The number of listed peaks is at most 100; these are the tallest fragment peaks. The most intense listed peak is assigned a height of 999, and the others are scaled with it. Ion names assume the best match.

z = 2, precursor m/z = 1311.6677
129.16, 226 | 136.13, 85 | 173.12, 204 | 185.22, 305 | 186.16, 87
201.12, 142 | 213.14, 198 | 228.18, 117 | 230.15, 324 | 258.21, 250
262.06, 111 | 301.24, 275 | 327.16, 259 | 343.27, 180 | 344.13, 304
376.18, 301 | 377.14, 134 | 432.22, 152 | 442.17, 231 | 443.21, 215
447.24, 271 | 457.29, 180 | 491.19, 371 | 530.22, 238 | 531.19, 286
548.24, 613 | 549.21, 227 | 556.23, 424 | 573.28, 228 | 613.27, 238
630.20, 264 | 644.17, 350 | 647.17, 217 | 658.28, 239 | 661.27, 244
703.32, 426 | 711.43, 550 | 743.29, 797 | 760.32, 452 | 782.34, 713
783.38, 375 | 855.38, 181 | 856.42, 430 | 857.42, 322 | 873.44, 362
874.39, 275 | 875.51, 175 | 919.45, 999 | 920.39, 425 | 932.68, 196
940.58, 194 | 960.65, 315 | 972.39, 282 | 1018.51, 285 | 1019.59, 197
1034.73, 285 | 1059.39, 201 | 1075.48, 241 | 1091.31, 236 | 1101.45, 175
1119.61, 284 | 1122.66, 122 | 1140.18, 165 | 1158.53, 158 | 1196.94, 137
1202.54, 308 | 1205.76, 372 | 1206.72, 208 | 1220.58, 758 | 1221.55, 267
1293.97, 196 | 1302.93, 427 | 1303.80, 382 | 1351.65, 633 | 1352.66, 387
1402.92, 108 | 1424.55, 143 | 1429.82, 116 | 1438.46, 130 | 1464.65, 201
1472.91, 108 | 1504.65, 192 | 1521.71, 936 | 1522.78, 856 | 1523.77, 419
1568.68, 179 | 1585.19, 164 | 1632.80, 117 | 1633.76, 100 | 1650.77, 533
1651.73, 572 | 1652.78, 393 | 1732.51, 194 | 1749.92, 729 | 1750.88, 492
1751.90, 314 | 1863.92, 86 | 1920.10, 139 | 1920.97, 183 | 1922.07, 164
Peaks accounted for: 136.13 imm Y; 185.22 a2; 213.14 b2; 258.21 y2-17; 327.16 b3; 376.18 y3; 442.17 b4; 447.24 y4; 530.22 y5-18; 531.19 y5-17; 548.24 y5; 549.21 y5+i; 556.23 b5; 703.32 b6; 711.43 y6; 743.29 b7-17; 760.32 b7; 782.34 y7; 783.38 y7+i; 855.38 b8-18; 856.42 b8-17; 873.44 b8; 919.45 y8; 920.39 y8+i; 960.65 y18(2+); 972.39 b9; 1018.51 y9; 1019.59 y9+i; 1091.31 y20(2+); 1101.45 b10; 1119.61 y10; 1158.53 b11; 1202.54 y11-18; 1205.76 y22(2+); 1220.58 y11; 1221.55 y11+i; 1302.93 precursor-18(2+); 1351.65 y12; 1352.66 y12+i; 1464.65 y13; 1521.71 y14; 1522.78 y14+i; 1632.80 y15-18; 1650.77 y15; 1651.73 y15+i; 1749.92 y16; 1750.88 y16+i; 1920.10 y18; 1920.97 y18+i
Candidate peptides:
1) VINDNFGIVEGLMTTVHAYTATQK: 99%
Modifications: none
Molecular formula: C116H184N30O37S
Precursor mass error: +1.9 ppm
From protein: Glyceraldehyde-3-phosphate dehydrogenase (gapdh.L, Q8AY70)
Precursor neutral mass: 2621.321 Da

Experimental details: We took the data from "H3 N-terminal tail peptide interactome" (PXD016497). Organism(s): Xenopus laevis. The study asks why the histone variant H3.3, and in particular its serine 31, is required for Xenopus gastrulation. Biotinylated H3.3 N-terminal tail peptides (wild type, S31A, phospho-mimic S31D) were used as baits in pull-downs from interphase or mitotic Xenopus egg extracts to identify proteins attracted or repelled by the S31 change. Experimental condition: material: egg extract; extract: biotinylated H3.3 N-terminal tail peptide pull-down, streptavidin beads. The peptides come from proteins digested with trypsin. Data were collected with HCD fragmentation on Orbitrap Fusion. Fragment m/z values are accurate only to about 0.5.